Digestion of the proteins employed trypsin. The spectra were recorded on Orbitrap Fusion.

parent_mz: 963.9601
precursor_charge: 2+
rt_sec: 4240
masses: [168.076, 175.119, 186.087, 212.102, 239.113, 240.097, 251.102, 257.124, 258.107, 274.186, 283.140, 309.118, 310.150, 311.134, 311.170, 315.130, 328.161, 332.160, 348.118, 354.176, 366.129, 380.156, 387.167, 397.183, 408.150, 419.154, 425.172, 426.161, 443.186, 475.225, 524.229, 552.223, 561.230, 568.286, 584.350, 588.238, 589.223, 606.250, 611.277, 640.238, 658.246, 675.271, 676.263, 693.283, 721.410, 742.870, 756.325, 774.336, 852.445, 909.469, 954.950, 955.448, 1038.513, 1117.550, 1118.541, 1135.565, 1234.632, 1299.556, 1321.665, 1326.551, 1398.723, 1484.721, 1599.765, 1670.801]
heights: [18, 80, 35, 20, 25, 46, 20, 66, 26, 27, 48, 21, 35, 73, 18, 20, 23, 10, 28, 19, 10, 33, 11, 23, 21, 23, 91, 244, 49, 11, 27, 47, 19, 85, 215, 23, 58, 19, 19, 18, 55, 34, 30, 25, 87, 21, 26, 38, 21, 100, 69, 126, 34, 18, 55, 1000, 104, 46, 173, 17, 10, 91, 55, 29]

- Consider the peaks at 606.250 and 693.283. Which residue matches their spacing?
  The observed gap, 87.033, agrees with the residue mass of serine (S), 87.032.

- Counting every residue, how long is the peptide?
  18 residues.

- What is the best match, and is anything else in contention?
  QGAADYSVPEGMHPNVVR (99%)

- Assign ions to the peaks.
  168.076 [b2-H2O], 175.119 [y1], 186.087 [b2], 212.102 [int PN], 239.113 [b3-H2O], 240.097 [b3-NH3], 251.102 [int YS], 257.124 [b3], 258.107 [int AAD], 274.186 [y2], 310.150 [b4-H2O], 311.134 [b4-NH3], 311.170 [int PNV], 315.130 [int GAAD], 328.161 [b4], 348.118 [int DYS-H2O], 366.129 [int DYS], 426.161 [b5-NH3], 443.186 [b5], 552.223 [int PEGMH], 568.286 [y10 2+], 584.350 [y5], 588.238 [b6-H2O], 589.223 [b6-NH3], 606.250 [b6], 675.271 [b7-H2O], 693.283 [b7], 721.410 [y6], 742.870 [y13 2+], 774.336 [b8-H2O], 852.445 [y7], 909.469 [y8], 954.950 [p-H2O 2+], 955.448 [p-NH3 2+], 1038.513 [y9], 1117.550 [y10-H2O], 1118.541 [y10-NH3], 1135.565 [y10], 1234.632 [y11], 1321.665 [y12], 1326.551 [b13-NH3], 1484.721 [y13], 1599.765 [y14], 1670.801 [y15]

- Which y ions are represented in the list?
  y1, y2, y5, y6, y7, y8, y9, y10, y11, y12, y13, y14 and y15.

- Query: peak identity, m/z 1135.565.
  m/z 1135.565 = y10; the last 10 residues (PEGMHPNVVR), charge 1+.